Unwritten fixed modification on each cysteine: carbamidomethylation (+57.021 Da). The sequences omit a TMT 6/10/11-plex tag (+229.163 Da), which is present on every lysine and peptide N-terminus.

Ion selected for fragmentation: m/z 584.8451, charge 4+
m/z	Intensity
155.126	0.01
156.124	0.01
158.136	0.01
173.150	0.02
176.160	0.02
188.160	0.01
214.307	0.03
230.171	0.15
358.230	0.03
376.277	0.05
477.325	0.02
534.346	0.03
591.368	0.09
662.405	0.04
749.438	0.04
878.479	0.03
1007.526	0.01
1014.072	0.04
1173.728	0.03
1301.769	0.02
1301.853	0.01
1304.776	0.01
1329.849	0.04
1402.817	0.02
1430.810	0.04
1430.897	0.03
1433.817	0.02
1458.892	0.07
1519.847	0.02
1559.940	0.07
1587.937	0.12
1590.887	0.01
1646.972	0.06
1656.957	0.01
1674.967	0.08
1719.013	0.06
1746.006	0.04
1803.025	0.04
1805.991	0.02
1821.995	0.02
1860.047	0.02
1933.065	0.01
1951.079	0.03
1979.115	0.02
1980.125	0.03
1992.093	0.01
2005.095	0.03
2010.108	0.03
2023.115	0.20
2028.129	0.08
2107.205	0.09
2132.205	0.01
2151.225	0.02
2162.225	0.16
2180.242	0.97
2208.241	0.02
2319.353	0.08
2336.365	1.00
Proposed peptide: QQKKEEESAGGTK
Probability: 99%
PTMs: only the fixed ones
Chemical formula: C89[13C]16H178N22[15N]4O32
Calculated mass: 2335.3519 Da
Error: -0.2 ppm
Share of listed intensity explained: 49%
Bonds covered: 9 of 12
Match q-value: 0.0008
Source protein: NEDD8-conjugating enzyme Ubc12 (UBE2M, P61081)
Residues: 9-21
Organism: Homo sapiens
Precursor neutral mass: 2335.351 Da
Stretches of unproven order: Q2-E5
Identified fragments: precursor at 2336.365; cleaved tag at 230.171; b(7) at 1587.937; y(4) at 591.368; b(8) at 1674.967; b(6) at 1458.892; a(7) at 1559.940; a(8) at 1646.972; y(1) at 376.277; b(10) at 1803.025; b(9) at 1746.006; b(5) at 1329.849; y(6) at 749.438; y(5) at 662.405; y(3) at 534.346; b(1) at 358.230; y(7) at 878.479; a(6) at 1430.897; b(11) at 1860.047; y(2) at 477.325; y(8) at 1007.526; a(5) at 1301.853; b(8)-H2O at 1656.957

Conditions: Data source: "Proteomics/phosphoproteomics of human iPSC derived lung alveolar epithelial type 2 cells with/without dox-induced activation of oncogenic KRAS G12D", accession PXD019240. Taxonomy: Homo sapiens. Recorded for this sample: strain: iPSC line with NKX2-1 GFP and SFTPC tdTomato reporters; material: iPSC-derived alveolar epithelial type 2 cells; genotype: doxycycline-inducible KRAS G12D in AAVS1; extract: whole proteome; tmt mix: doxycycline vs vehicle. Digestion enzyme: trypsin. Data acquired on Q Exactive HF-X. Fragment peaks have been charge-reduced to 1+ wherever their charge could be determined.